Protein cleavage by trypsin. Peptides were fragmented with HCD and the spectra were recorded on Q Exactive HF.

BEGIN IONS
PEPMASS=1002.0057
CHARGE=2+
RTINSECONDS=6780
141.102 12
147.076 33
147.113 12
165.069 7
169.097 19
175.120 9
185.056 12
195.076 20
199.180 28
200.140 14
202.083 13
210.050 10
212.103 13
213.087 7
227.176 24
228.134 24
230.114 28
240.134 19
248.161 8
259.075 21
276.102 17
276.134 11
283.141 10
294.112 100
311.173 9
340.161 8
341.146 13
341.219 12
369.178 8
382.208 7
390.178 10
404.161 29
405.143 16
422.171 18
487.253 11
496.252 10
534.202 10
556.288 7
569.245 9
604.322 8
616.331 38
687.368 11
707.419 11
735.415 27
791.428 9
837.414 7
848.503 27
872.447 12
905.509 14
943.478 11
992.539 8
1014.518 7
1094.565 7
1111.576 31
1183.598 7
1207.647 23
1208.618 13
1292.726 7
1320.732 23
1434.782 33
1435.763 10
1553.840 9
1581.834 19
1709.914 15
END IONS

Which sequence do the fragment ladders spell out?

Precursor neutral mass is 2001.997 Da (m/z 1002.0057, charge state 2+).

y series | from C-terminus | start H2O + H+ (19.018):
y1 147.076: +128.058 = Q
y2 294.112: +147.036 = M(+15.99)
y3 422.171: +128.059 = Q
y4 569.245: +147.074 = F
Last y ion to MH+: 1433.76 = a stretch that the mass alone does not identify

b ions: N-terminus first, starting mass one proton (1.007):
b2 227.176: +226.169 = a gap consistent with L/I + L/I
b 735.415: +508.239 = a stretch that the mass alone does not identify
b 848.503: +113.088 = L/I
b 905.509: +57.006 = G
b 992.539: +87.030 = S
b 1207.647: +215.108 = a gap, perhaps K + S, or N + T, or Q + S
b 1320.732: +113.085 = L/I
b 1434.782: +114.050 = N
b 1581.834: +147.052 = F
From: last b ion; to: whole peptide (MH+ - H2O); difference: 403.16 = a stretch that the mass alone does not identify

Combined: [226.169][508.239]LGS[215.108]LNFQM(+15.99)Q. These steps give only the mass of each gap. I and L are not distinguished.

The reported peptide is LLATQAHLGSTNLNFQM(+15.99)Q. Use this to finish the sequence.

- LL: calculated 226.168, observed 226.169
- ATQAH: calculated 508.239, observed 508.239
- TN: calculated 215.091, observed 215.108
Whole peptide: calculated 2001.994 Da, measured 2001.997.

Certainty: almost certain
Matched peaks: 147.076 y_1 | 294.112 y_2 | 422.171 y_3 | 569.245 y_4 | 227.176 b_2 | 735.415 b_7 | 848.503 b_8 | 905.509 b_9 | 992.539 b_10 | 1207.647 b_12 | 604.322 b_12^2 | 1320.732 b_13 | 1434.782 b_14 | 1581.834 b_15 | 791.428 b_15^2 | 1709.914 b_16 | 230.114 y_2-CH4SO | 276.102 y_2-H2O | 404.161 y_3-H2O | 405.143 y_3-NH3 | 199.180 a_2 | 707.419 a_7 | 1292.726 a_13 | 1553.840 a_15 | 200.140 int. NL-CO | 228.134 int. NL | 276.134 int. FQ | 390.178 int. NFQ